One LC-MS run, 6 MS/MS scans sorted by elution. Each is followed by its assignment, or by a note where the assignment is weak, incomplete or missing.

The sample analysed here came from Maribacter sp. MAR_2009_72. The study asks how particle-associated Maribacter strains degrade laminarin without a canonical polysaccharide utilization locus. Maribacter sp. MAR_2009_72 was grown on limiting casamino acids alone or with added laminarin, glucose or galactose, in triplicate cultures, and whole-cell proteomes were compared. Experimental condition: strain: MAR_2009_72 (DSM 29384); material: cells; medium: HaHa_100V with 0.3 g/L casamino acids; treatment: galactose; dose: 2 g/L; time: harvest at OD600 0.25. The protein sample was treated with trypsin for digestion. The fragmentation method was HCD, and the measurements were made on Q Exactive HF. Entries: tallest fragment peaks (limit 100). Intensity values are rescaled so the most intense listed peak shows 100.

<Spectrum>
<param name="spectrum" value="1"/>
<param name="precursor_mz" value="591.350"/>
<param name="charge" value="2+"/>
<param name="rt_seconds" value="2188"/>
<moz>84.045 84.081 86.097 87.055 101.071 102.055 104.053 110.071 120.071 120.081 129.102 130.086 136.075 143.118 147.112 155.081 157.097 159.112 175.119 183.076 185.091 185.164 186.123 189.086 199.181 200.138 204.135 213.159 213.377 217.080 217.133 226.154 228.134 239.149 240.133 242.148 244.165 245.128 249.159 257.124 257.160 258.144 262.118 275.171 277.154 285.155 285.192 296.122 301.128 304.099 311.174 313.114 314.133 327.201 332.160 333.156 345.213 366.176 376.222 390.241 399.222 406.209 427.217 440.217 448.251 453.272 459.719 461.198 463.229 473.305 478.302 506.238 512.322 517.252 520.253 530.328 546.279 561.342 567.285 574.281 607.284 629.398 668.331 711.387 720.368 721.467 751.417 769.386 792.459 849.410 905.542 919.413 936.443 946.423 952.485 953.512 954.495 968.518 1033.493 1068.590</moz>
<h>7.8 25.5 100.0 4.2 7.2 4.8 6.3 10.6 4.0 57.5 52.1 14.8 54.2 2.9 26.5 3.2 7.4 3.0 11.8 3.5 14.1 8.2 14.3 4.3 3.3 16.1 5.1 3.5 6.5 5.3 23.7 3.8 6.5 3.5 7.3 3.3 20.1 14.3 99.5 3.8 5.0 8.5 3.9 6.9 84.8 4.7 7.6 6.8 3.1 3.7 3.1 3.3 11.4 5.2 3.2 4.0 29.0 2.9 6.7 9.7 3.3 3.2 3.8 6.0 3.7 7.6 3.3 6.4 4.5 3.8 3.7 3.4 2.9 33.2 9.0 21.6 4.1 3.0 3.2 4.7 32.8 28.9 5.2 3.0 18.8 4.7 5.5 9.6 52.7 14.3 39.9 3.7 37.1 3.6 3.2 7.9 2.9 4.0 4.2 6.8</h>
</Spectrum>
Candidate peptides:
- IYILKEFAGK (0.75)
- something unlisted (0.25)
What each peak is: [(84.05, "immonium E-H2O"), (84.08, "immonium K-NH3"), (86.10, "immonium L/I"), (102.06, "immonium E"), (120.08, "immonium F"), (129.10, "y1-H2O"), (130.09, "y1-NH3"), (136.08, "immonium Y"), (147.11, "y1"), (186.12, "y2-H2O"), (204.14, "y2"), (249.16, "a2"), (257.16, "y3-H2O"), (258.14, "y3-NH3"), (275.17, "y3"), (277.15, "b2"), (390.24, "b3"), (453.27, "y8++"), (792.46, "y7"), (905.54, "y8")]
Probably co-isolated: FPSEISGGMQK/2 at m/z 590.79, with b2 245.13, b3 332.16, y3 406.21, b4 461.20, y4 463.23, y5 520.25, b5 574.28, y6 607.28, y7 720.37, y8 849.41, y9 936.44, y10 1033.49

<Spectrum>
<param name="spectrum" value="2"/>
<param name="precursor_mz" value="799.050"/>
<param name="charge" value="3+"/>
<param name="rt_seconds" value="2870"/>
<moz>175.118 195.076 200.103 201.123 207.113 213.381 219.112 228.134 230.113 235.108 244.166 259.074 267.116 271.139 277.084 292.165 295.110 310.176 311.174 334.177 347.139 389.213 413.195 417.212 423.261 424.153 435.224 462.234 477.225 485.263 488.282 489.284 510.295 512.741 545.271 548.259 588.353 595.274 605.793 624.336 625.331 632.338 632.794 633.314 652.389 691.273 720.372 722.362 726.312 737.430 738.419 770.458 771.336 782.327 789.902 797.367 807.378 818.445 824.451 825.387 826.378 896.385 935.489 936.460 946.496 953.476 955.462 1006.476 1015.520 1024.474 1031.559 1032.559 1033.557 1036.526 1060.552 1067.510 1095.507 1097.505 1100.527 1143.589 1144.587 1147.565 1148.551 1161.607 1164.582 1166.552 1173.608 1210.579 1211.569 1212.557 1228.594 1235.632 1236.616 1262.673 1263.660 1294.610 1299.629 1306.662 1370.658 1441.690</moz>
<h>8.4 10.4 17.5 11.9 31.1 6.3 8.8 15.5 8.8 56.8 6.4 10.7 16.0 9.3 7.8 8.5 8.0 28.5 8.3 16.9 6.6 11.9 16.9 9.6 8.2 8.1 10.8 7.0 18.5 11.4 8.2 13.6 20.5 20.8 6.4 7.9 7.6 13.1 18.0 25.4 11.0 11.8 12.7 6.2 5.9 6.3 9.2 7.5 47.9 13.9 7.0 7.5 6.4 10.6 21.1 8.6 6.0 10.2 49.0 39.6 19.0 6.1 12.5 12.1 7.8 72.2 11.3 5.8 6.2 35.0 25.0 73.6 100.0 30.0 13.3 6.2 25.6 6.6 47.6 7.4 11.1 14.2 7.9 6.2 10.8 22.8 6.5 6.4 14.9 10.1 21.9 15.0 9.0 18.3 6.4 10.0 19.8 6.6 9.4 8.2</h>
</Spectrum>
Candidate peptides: unassigned

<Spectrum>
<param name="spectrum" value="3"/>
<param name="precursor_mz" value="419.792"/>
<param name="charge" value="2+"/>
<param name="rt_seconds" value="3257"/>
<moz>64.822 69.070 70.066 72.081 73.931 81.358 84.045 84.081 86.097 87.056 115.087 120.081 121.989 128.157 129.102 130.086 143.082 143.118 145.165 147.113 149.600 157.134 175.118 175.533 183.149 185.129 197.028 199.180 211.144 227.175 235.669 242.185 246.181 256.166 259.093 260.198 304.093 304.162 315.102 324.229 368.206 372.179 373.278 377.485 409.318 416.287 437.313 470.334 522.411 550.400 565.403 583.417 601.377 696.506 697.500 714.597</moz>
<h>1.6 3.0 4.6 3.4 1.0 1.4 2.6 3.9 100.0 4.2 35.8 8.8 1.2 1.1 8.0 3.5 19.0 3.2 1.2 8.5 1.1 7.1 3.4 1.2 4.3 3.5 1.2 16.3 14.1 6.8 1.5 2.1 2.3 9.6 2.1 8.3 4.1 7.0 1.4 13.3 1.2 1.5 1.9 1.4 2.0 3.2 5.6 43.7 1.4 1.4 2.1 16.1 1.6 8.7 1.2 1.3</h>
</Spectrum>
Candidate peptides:
- AAILPLLK (0.95)
What each peak is: [(70.07, "immonium P"), (84.08, "immonium K-NH3"), (86.10, "immonium L/I"), (115.09, "a2"), (129.10, "y1-H2O"), (130.09, "y1-NH3"), (143.08, "b2"), (147.11, "y1"), (157.13, "int(AI-CO)"), (183.15, "int(LP-CO)"), (185.13, "int(AI)"), (199.18, "int(IL-CO)"), (211.14, "int(LP)"), (227.18, "int(IL)"), (235.67, "y4++"), (242.19, "y2-H2O"), (256.17, "b3"), (260.20, "y2"), (324.23, "int(ILP)"), (373.28, "y3"), (437.31, "int(ILPL)"), (470.33, "y4"), (583.42, "y5"), (696.51, "y6")]

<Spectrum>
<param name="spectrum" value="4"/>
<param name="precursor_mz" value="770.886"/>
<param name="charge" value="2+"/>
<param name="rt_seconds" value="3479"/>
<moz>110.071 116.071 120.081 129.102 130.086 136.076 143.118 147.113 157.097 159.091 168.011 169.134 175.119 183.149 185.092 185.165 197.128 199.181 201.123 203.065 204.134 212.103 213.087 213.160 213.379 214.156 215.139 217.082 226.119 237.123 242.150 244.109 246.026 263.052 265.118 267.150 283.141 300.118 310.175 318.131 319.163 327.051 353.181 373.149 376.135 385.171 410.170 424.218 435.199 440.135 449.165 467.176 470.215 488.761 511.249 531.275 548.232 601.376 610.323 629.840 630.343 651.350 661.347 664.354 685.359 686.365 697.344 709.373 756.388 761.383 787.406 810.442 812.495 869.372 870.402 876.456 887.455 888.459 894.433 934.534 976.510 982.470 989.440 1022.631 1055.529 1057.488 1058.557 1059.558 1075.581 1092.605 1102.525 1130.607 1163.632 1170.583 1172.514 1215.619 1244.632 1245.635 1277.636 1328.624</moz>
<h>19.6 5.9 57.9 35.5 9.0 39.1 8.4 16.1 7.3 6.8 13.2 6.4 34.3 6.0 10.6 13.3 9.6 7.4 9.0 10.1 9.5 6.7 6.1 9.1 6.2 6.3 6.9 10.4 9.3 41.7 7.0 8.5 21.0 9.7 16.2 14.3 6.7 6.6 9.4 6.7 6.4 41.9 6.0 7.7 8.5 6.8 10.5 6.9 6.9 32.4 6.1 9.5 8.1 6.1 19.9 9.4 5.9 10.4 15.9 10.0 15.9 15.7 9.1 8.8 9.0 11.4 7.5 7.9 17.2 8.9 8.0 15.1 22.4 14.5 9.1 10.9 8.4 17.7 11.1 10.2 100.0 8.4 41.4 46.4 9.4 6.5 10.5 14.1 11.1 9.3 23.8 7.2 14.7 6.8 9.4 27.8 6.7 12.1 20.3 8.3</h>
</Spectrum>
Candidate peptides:
- LVGVDYGEGFTVER (0.70)
- something unlisted (0.30)
What each peak is: [(120.08, "immonium F"), (136.08, "immonium Y"), (175.12, "y1"), (185.17, "a2"), (213.16, "b2"), (651.35, "y5"), (894.43, "y8"), (1057.49, "y9"), (1172.51, "y10"), (1328.62, "y12")]
Probably co-isolated: TYSDVPLDVYVDR/2 at m/z 771.38, with b2 265.12, b4 467.18, y8 976.51, y9 1075.58, y11 1277.64

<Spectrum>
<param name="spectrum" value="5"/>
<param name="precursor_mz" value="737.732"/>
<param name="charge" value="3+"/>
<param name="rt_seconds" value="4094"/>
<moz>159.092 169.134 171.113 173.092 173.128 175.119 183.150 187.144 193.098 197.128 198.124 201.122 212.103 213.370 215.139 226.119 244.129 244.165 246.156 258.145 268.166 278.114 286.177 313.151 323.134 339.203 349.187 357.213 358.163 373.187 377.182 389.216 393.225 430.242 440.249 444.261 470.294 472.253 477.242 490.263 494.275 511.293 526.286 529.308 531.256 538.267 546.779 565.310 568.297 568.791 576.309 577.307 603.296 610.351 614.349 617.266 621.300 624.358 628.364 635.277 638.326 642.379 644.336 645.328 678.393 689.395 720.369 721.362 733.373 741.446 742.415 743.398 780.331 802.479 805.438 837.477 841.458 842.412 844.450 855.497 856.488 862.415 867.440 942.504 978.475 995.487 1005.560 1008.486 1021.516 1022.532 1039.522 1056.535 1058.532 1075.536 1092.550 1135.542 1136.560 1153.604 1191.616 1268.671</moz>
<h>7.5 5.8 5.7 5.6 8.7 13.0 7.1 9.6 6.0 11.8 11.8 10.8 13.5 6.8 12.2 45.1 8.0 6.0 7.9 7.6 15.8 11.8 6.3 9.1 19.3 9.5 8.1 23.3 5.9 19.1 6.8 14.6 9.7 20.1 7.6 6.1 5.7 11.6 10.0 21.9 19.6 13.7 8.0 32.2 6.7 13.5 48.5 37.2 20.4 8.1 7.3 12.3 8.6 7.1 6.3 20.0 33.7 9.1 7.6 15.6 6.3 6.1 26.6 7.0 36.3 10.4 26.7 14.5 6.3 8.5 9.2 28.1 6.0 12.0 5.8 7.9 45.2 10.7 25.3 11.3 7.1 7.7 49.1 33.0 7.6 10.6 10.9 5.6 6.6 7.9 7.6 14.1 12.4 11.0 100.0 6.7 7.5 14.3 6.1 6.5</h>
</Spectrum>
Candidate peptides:
- SGKLDIEPLSLDVTVDVPTGR (0.90)
What each peak is: [(175.12, "y1"), (430.24, "y4"), (511.29, "y5-H2O"), (529.31, "y5"), (577.31, "y11-H2O++"), (614.35, "b6"), (644.34, "y6"), (743.40, "b7"), (844.45, "y8"), (1268.67, "b12")]

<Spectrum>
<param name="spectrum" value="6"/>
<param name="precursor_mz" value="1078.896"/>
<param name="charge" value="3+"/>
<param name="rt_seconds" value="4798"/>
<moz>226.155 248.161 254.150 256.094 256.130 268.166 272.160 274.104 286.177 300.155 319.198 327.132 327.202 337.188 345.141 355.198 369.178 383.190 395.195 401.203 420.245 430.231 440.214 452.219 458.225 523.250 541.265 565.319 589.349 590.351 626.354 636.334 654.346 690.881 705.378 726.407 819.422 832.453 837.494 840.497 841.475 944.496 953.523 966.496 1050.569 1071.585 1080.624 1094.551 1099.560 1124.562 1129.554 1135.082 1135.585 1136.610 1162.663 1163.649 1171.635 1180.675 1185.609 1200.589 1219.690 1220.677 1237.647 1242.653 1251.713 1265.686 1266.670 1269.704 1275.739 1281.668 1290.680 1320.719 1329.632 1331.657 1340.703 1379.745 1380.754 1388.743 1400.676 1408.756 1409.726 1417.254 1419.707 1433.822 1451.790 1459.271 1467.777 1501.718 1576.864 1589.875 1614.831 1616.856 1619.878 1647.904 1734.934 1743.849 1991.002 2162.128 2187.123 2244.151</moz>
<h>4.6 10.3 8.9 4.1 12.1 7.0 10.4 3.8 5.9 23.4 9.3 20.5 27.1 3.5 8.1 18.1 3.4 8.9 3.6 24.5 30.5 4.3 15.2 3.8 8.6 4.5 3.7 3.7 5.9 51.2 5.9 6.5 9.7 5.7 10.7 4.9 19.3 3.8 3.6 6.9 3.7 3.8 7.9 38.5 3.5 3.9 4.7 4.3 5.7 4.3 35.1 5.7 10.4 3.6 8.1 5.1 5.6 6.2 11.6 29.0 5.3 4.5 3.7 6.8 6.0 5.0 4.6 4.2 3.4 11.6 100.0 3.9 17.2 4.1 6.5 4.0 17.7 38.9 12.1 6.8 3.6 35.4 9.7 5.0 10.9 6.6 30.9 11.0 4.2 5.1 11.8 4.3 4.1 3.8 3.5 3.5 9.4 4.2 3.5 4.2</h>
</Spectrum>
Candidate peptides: none found